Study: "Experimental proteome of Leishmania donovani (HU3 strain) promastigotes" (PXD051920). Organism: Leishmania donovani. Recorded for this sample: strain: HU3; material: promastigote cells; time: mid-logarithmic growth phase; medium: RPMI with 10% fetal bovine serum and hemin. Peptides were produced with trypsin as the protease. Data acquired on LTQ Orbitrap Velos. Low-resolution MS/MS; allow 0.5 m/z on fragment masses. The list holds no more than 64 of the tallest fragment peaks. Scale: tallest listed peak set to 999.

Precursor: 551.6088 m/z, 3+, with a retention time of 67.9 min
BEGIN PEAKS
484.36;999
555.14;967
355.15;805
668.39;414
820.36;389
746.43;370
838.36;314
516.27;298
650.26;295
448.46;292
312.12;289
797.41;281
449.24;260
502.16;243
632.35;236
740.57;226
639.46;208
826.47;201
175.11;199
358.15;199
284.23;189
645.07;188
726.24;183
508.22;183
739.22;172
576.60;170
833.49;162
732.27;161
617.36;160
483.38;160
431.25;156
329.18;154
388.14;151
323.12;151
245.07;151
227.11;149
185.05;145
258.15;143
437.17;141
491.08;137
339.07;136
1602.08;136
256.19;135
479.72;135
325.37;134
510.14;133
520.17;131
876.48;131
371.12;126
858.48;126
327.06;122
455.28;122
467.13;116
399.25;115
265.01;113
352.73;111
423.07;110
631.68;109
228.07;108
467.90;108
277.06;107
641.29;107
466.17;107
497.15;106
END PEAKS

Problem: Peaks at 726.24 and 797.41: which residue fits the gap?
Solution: Gap of 71.17 observed, consistent with residue mass 71.04 for alanine (A).

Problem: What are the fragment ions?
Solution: y1 = 175.11, b2-H2O = 227.11, b2 = 245.07, b3-H2O or y11-H2O³⁺ = 355.15, y8²⁺ = 399.25, y4 = 431.25, b9-H2O²⁺ = 455.28, y10²⁺ = 484.36, y5 or b4 = 502.16, b10²⁺ = 508.22, b5-H2O = 555.14, y12²⁺ or b11²⁺ = 576.60, y6 = 639.46, y13²⁺ = 641.29, b6-H2O or b13²⁺ = 668.39, y7 = 726.24, b7-H2O = 739.22, y8 = 797.41, b8-H2O = 838.36

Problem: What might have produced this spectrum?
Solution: EDQEALAVASHANAAR
Estimated probability: 99%

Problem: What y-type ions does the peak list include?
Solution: y1, y4, y6, y7, y8, y10 and y13.

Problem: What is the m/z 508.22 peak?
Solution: Peak m/z 508.22 -> b10²⁺: the first 10 residues (EDQEALAVAS), charge 2+.

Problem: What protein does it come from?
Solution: 3-ketoacyl-CoA_thiolase-like_protein_putative/Gen eDB:LmjF.31.1630 (CGC20_3305, A0A504XCM6), residues 195 to 210 (shared; other genes: 3).

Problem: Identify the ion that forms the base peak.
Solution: m/z 484.36 corresponds to y10²⁺, i.e. the last 10 residues (AVASHANAAR), charge 2+.